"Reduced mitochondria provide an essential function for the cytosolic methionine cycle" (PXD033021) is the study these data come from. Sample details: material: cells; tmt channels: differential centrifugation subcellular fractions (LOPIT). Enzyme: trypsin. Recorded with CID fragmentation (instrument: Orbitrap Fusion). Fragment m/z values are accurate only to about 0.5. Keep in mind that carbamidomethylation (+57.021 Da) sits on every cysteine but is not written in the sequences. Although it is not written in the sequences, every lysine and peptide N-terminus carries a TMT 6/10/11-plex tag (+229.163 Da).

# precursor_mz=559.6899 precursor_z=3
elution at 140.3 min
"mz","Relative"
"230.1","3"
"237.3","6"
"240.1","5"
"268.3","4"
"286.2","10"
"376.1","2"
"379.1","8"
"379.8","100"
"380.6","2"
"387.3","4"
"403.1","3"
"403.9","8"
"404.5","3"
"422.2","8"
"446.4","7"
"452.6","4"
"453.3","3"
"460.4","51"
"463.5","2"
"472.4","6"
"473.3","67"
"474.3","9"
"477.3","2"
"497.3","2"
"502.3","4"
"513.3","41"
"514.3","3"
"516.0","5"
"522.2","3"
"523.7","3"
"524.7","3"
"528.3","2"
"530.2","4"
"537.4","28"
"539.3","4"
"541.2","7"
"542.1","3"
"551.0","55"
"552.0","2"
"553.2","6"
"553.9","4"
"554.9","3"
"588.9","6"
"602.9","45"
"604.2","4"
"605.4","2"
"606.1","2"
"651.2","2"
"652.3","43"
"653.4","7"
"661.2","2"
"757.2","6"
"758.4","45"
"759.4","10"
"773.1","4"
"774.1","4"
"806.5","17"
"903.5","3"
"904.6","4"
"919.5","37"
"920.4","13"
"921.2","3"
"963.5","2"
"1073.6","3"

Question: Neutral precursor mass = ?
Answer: The calculation (m/z − 1.00728) × 3 returns 1676.048 Da.

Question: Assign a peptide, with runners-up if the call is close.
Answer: LPVIPGLPGMPK
Confidence in the match: firm
Competing matches: none

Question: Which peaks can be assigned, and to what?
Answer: 379.8 (y5^2+) | 403.9 (b6^2+) | 422.2 (b2-H2O) | 460.4 (b7^2+) | 473.3 (y2) | 474.3 (y2 iso1) | 513.3 (y8^2+) | 537.4 (b9^2+) | 539.3 (b3) | 602.9 (b10^2+) | 652.3 (b4) | 653.4 (b4 iso1) | 758.4 (y5) | 759.4 (y5 iso1) | 806.5 (b6) | 919.5 (b7) | 920.4 (b7 iso1) | 1073.6 (b9)